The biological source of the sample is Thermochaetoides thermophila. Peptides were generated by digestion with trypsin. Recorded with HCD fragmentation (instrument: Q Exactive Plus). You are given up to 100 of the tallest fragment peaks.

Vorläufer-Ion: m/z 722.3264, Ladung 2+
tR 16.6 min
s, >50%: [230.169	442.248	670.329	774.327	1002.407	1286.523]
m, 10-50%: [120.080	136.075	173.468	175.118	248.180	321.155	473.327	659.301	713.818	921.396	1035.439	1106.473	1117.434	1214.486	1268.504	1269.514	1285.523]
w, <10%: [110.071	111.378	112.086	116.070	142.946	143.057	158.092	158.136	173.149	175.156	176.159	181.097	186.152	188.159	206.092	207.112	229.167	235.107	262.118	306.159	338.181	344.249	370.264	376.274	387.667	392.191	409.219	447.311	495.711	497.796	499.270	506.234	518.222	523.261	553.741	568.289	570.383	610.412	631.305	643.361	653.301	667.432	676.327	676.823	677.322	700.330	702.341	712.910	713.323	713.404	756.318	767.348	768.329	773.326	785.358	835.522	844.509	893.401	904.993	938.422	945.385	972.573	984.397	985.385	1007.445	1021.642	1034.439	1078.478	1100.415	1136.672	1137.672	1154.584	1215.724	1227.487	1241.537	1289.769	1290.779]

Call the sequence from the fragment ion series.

The 2+ precursor at m/z 722.3264 corresponds to a neutral mass of 1442.638 Da.

y-ion ladder, read starting at the C-terminus, from H2O plus a proton (19.018):
y1 175.118: +156.100 = R
y2 338.181: +163.063 = Y
y3 409.219: +71.038 = A
y4 523.261: +114.042 = N
y5 670.329: +147.068 = F
y6 785.358: +115.029 = D
y7 945.385: +160.027 = C(+57.02)
y8 1002.407: +57.022 = G
y9 1117.434: +115.027 = D
Going from the last y ion to the whole peptide (MH+): 326.21 = P with the terminal +229.16

b ions, from the N-terminus, starting at a proton (1.007):
b2 442.248: +441.241 = possibly D + P, after taking off the terminal +229.16 (order not shown)
b3 499.270: +57.022 = G
b4 659.301: +160.031 = C(+57.02)
b5 774.327: +115.026 = D
b6 921.396: +147.069 = F
b7 1035.439: +114.043 = N
b8 1106.473: +71.034 = A
End of the b ladder to MH+ - H2O: 319.16 = possibly R + Y (order not shown)

Spectrum assigned to (+229.16)-PDGC(+57.02)DFNAYR (calc. 1442.645 Da).

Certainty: 99%
Peak annotations: 175.118 is y1; 338.181 is y2; 409.219 is y3; 523.261 is y4; 670.329 is y5; 785.358 is y6; 945.385 is y7; 1002.407 is y8; 1117.434 is y9; 442.248 is b2; 499.270 is b3; 659.301 is b4; 774.327 is b5; 921.396 is b6; 1035.439 is b7; 1106.473 is b8; 158.092 is y1-NH3; 321.155 is y2-NH3; 392.191 is y3-NH3; 506.234 is y4-NH3; 653.301 is y5-NH3; 767.348 is y6-H2O; 768.329 is y6-NH3; 984.397 is y8-H2O; 985.385 is y8-NH3; 1100.415 is y9-NH3; 756.318 is b5-H2O; 631.305 is a4; 893.401 is a6; 1007.445 is a7; 1078.478 is a8; 713.323 is precursor-H2O++; 713.818 is precursor-NH3++; 207.112 is int(AY-CO); 235.107 is int(AY); 262.118 is int(FN); 112.086 is imm(R-NH3); 120.080 is imm(F); 136.075 is imm(Y); 230.169 is tag ion